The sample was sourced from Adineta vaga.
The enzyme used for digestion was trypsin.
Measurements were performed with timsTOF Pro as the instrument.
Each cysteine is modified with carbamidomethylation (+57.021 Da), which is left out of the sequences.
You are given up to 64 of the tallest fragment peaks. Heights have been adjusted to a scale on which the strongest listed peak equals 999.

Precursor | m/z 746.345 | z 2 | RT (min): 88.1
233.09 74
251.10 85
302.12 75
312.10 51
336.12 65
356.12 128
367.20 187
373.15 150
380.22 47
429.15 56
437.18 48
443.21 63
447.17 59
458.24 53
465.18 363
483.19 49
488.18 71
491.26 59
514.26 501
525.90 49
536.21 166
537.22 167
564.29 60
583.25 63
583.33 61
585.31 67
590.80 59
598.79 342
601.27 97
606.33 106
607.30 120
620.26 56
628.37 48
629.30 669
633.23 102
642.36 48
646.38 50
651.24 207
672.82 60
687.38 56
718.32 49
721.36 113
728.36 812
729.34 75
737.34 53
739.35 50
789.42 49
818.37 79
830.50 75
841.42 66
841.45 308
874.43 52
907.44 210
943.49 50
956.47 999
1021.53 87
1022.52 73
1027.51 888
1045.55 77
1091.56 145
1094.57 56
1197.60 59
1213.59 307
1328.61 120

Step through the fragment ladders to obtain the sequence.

From precursor m/z 746.345 and charge 2+, the neutral mass comes to 1490.675 Da.

y series from the C-terminal end, starting value H2O + H+ (19.018):
y? 367.20: +348.18 = residues not identified by this step
y? 514.26: +147.06 = F
y? 629.30: +115.04 = D
y? 728.36: +99.06 = V
y? 841.45: +113.09 = L/I
y? 956.47: +115.02 = D
y? 1027.51: +71.04 = A
y? 1213.59: +186.08 = W
y? 1328.61: +115.02 = D
Whole peptide (MH+) minus the last y ion: 163.07 = Y

b-ion series, N-terminus onward, starting at 1.007 (a proton):
b? 465.18: +464.17 = residues not identified by this step
b? 536.21: +71.03 = A
b? 651.24: +115.03 = D

Result: YDWADLVDF[348.18], incomplete where a mass is shown. L stands for leucine or isoleucine, which have the same mass.

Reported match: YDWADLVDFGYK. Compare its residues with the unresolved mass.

Gap 348.18 -> GYK (348.180)
The peptide's calculated mass is 1490.672 Da.

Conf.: 99%
Explained peaks:
- 956.47: y8
- 1027.51: y9
- 728.36: y6
- 629.30: y5
- 514.26: y4
- 465.18: b3
- 598.79: y10-NH3^2
- 841.45: y7
- 1213.59: y10
- 651.24: b5
- 367.20: y3
- 536.21: b4
- 373.15: DWA internal
- 607.30: y10^2
- 1328.61: y11
- 633.23: b5-H2O
- 251.10: a2
- 302.12: DW internal
- 488.18: DWAD internal
- 443.21: DLVD internal
- 737.34: p-H2O^2
- 483.19: DFGY internal
- 437.18: a3